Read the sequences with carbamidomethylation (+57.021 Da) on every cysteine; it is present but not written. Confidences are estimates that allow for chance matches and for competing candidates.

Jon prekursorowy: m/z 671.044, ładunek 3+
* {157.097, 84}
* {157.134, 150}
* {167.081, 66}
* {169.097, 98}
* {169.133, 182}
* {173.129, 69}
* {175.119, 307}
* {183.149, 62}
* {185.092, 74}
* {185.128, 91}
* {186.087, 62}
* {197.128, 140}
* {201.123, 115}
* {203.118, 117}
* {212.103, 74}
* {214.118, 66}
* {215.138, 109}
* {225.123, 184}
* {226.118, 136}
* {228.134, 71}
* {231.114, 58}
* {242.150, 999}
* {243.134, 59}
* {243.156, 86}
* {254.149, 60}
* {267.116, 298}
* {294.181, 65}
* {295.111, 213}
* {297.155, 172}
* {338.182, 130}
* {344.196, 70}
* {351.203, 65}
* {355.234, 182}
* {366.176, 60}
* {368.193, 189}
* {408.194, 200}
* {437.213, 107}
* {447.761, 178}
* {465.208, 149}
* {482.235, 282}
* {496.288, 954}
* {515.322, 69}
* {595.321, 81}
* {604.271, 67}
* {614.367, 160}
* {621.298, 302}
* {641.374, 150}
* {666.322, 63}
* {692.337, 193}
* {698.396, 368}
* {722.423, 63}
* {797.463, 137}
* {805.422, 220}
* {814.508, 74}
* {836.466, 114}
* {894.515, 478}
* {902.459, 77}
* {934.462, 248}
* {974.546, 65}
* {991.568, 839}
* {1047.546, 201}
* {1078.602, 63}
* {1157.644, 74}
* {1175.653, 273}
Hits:
1. LQIPAGAANPSPPVGPALGQR (confidence 99%)
Modifications: none
Measured neutral mass: 2010.110 Da
Order not fixed by the main ion series: L1-Q2, P4-A8, P16-Q20
Peak labels:
* {157.097, 84} = internal VG
* {157.134, 150} = internal AL-CO
* {167.081, 66} = internal PS-H2O
* {169.097, 98} = internal PA
* {169.133, 182} = internal PV-CO
* {173.129, 69} = ?
* {175.119, 307} = y1+
* {183.149, 62} = ?
* {185.092, 74} = internal PS
* {185.128, 91} = internal AL
* {186.087, 62} = internal AN
* {197.128, 140} = internal PV
* {201.123, 115} = ?
* {203.118, 117} = ?
* {212.103, 74} = internal NP
* {214.118, 66} = ?
* {215.138, 109} = ?
* {225.123, 184} = b2-NH3+
* {226.118, 136} = internal PAG
* {228.134, 71} = ?
* {231.114, 58} = ?
* {242.150, 999} = b2+
* {243.134, 59} = ?
* {243.156, 86} = ?
* {254.149, 60} = internal PVG
* {267.116, 298} = ?
* {294.181, 65} = internal PPV
* {295.111, 213} = ?
* {297.155, 172} = internal PAGA
* {338.182, 130} = ?
* {344.196, 70} = ?
* {351.203, 65} = internal PPVG
* {355.234, 182} = b3+
* {366.176, 60} = ?
* {368.193, 189} = internal PAGAA
* {408.194, 200} = ?
* {437.213, 107} = ?
* {447.761, 178} = y9++
* {465.208, 149} = ?
* {482.235, 282} = internal PAGAAN
* {496.288, 954} = y10++
* {515.322, 69} = ?
* {595.321, 81} = ?
* {604.271, 67} = ?
* {614.367, 160} = ?
* {621.298, 302} = ?
* {641.374, 150} = y6+
* {666.322, 63} = ?
* {692.337, 193} = ?
* {698.396, 368} = y7+
* {722.423, 63} = b8+
* {797.463, 137} = y8+
* {805.422, 220} = ?
* {814.508, 74} = ?
* {836.466, 114} = b9+
* {894.515, 478} = y9+
* {902.459, 77} = ?
* {934.462, 248} = ?
* {974.546, 65} = y10-NH3+
* {991.568, 839} = y10+
* {1047.546, 201} = ?
* {1078.602, 63} = y11+
* {1157.644, 74} = y12-H2O+
* {1175.653, 273} = y12+

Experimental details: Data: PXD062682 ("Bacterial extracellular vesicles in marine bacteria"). The sample: organism: marine metagenome; setting: surface seawater, about 6 m depth, South Pacific Ocean. Proteins were cut into peptides with trypsin. Recorded with HCD fragmentation (instrument: Q Exactive HF).